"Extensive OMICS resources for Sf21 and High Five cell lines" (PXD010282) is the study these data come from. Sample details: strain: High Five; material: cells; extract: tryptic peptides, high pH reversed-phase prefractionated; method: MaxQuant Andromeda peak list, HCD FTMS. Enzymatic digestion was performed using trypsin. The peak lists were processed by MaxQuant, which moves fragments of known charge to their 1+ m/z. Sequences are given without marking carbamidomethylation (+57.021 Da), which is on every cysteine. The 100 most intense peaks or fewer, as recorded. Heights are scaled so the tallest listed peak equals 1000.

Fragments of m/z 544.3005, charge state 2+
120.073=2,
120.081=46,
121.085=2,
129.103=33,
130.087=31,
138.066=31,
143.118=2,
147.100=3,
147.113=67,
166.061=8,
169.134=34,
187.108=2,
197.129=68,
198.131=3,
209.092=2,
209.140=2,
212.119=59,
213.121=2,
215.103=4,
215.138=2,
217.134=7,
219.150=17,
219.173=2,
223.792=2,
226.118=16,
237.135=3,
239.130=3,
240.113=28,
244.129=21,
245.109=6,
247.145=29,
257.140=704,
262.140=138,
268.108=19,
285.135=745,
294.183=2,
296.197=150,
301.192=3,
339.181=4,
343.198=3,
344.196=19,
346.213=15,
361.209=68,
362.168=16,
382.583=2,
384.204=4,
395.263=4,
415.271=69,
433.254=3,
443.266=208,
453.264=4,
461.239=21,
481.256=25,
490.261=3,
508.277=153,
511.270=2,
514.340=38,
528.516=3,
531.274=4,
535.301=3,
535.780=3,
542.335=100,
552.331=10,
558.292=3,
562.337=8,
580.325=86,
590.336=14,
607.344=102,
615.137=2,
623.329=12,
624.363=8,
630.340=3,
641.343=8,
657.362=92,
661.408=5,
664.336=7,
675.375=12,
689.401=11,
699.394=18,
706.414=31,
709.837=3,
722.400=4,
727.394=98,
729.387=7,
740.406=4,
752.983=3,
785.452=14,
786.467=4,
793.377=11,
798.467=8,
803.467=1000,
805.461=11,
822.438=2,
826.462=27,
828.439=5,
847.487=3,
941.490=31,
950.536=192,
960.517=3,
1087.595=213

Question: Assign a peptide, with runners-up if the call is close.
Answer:
1. HFPVVFVDK [high, 99%]

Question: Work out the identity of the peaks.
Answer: imm. F = 120.081 | imm. F isotope = 121.085 | y1-H2O = 129.103 | y1-NH3 = 130.087 | y1 = 147.113 | internal-PV-CO = 169.134 | internal-VD-CO = 187.108 | internal-PV = 197.129 | internal-PV isotope = 198.131 | internal-VD = 215.103 | internal-VF-CO = 219.150 | y2-H2O = 244.129 | internal-VF = 247.145 | a2 = 257.140 | y2 = 262.140 | b2 = 285.135 | internal-PVV = 296.197 | y3-H2O = 343.198 | internal-FPV = 344.196 | internal-VVF = 346.213 | y3 = 361.209 | internal-FVD = 362.168 | internal-FPVV = 443.266 | a4 = 453.264 | internal-VFVD = 461.239 | b4 = 481.256 | y4 = 508.277 | precursor-H2O 2+ = 535.301 | internal-PVVFV = 542.335 | a5 = 552.331 | b5 = 580.325 | y5 = 607.344 | internal-PVVFVD = 657.362 | a6 = 699.394 | y6 = 706.414 | b6 = 727.394 | y7-H2O = 785.452 | a7 = 798.467 | y7 = 803.467 | b7 = 826.462 | b8 = 941.490 | y8 = 950.536 | precursor = 1087.595

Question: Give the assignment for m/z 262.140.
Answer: It is y2 at m/z 262.140: the last 2 residues (DK), charge 1+.